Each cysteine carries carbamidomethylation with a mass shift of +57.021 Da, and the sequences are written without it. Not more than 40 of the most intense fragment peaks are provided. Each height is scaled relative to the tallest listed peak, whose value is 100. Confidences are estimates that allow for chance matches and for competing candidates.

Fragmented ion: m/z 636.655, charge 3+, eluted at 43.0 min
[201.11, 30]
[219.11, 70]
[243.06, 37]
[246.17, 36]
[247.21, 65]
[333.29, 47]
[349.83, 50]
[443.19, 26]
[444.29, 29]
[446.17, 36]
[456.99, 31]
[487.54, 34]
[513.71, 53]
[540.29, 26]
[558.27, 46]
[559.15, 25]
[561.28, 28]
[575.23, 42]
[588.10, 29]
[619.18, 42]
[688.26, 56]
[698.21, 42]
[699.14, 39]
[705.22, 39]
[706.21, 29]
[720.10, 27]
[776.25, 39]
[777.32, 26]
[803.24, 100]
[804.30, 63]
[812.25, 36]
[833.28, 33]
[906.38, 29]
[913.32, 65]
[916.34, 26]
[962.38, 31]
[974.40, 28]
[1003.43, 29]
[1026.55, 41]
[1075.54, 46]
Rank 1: KEQTAFAESIDLNQWK (99%)
Modifications: none
Calculated monoisotopic mass: 1906.9425 Da
Intensity explained: 37%
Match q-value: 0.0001
Observed mass: 1906.943 Da
Annotated peaks:
ion	m/z
y2	333.29
y3-H2O	443.19
b8-H2O 2+ or y3-NH3	444.29
b5-H2O	540.29
b5	558.27
y4	575.23
y5	688.26
b6	705.22
b7	776.25
y6	803.24
y6 13C	804.30
y7	916.34
b9-H2O	974.40
y8	1003.43

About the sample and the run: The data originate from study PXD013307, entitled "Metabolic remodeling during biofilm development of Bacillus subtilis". Sample origin: Bacillus subtilis subsp. subtilis NCIB 3610 = ATCC 6051 = DSM 10. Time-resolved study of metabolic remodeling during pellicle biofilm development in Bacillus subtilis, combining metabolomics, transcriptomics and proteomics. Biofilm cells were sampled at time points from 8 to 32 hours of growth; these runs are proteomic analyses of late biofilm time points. Conditions of this sample: strain: NCIB 3610; material: pellicle biofilm cells; time: 32 h. Digestion was done with trypsin. Fragmentation used: HCD. Low-resolution MS/MS; allow 0.5 m/z on fragment masses.